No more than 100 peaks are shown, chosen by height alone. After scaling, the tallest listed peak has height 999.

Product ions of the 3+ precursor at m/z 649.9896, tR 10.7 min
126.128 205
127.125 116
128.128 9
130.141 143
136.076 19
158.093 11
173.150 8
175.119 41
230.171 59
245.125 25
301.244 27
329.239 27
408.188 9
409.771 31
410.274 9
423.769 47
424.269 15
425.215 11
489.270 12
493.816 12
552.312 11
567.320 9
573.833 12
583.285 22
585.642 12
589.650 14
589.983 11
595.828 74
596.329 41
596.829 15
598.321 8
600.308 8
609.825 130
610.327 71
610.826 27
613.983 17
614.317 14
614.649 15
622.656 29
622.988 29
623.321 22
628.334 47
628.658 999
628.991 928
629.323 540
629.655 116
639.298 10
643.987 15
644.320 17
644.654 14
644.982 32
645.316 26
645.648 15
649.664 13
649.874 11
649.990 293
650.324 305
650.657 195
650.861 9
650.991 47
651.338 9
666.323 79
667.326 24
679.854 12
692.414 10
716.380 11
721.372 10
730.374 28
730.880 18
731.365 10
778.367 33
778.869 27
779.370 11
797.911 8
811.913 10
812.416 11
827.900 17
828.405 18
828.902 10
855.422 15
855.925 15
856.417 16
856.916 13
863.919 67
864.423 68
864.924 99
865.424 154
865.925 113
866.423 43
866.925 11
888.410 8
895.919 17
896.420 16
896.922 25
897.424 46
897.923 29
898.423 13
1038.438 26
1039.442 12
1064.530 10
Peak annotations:
628.658	precursor-CH4SO^3
628.991	precursor-CH4SO^3 isotope
629.323	precursor-CH4SO^3 2nd isotope
650.324	precursor^3 isotope
649.990	precursor^3
126.128	reporter ion
650.657	precursor^3 2nd isotope
130.141	reporter ion
609.825	b6^2
629.655	precursor-CH4SO^3 3rd isotope
127.125	reporter ion
666.323	y6-CH4SO
610.327	b6^2 isotope
230.171	whole tag
650.991	precursor^3 3rd isotope
423.769	b3^2
175.119	y1
644.982	precursor-H2O^3 3rd isotope
301.244	a1
610.826	b6^2 2nd isotope
329.239	b1
1038.438	y9-CH4SO
245.125	y2-NH3
667.326	y6-CH4SO isotope
583.285	y5
136.076	imm. Y
644.320	precursor-H2O^3 isotope
424.269	b3^2 isotope
643.987	precursor-H2O^3
644.654	precursor-H2O^3 2nd isotope
1039.442	y9-CH4SO isotope
489.270	b2
425.215	y3
158.093	y1-NH3
552.312	b5^2
408.188	y3-NH3
128.128	reporter ion
Suggested sequence: (+229.16)-VC(+57.02)K(+229.16)PC(+57.02)DM(+15.99)GTYSR (0.99)
Formula: C75[13C]8H136N20[15N]2O25S3
Theoretical neutral mass: 1946.9418 Da
Mass error: +2.6 ppm
Cleavages seen: 8 of 11
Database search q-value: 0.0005
Observed mass: 1946.947 Da

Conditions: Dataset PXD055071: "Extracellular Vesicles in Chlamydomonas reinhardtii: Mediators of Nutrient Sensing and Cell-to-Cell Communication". Sample origin: Chlamydomonas reinhardtii. The study examines extracellular vesicles released by the green microalga Chlamydomonas reinhardtii at different growth stages and under nitrogen depletion. EV proteomes were compared across logarithmic growth, nitrogen depletion and plateau (stationary) stage cultures, each in triplicate. Conditions of this sample: material: extracellular vesicles from culture medium. The protease here was trypsin. Peptides were fragmented with HCD and the spectra were recorded on Orbitrap Fusion.